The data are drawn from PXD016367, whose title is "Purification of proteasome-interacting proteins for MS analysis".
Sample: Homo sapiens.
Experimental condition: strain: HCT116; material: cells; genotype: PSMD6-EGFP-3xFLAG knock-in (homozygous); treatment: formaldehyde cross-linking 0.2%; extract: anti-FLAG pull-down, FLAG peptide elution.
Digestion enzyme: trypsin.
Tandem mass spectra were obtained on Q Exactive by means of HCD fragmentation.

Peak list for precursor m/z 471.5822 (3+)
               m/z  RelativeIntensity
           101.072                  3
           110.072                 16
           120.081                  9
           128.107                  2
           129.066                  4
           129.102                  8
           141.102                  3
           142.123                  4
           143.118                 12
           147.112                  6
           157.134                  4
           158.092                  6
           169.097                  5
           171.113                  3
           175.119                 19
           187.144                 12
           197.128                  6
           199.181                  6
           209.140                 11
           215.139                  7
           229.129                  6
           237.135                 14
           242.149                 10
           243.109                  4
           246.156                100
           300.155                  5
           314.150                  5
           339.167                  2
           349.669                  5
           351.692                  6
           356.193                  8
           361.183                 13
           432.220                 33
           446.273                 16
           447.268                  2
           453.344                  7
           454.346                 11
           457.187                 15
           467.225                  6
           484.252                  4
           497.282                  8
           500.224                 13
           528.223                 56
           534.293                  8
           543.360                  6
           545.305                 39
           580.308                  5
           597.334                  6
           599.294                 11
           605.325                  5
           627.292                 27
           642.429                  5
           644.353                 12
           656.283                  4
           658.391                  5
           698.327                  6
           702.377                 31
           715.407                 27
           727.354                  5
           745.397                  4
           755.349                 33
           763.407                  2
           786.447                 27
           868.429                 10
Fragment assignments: 175.12 (y1), 246.16 (y2), 361.18 (y3), 432.22 (y4), 545.31 (y5), 658.39 (y6), 715.41 (y7), 786.45 (y8), 237.14 (b2), 457.19 (b4), 528.22 (b5), 627.29 (b6), 314.15 (b6^2), 698.33 (b7), 349.67 (b7^2), 755.35 (b8), 868.43 (b9), 158.09 (y1-NH3), 229.13 (y2-NH3), 209.14 (a2), 599.29 (a6), 727.35 (a8), 101.07 (internal AG-CO), 129.07 (internal AG), 143.12 (internal AV-CO), 171.11 (internal AV), 242.15 (internal AVA), 300.16 (internal LAD), 110.07 (immonium H)
Candidates, best first:
1. HVGM[+31.9898]AVAGLLADAR [0.85]
Molecular formula: C59H101N19O19S
Intensity explained: 68%
Species: Homo sapiens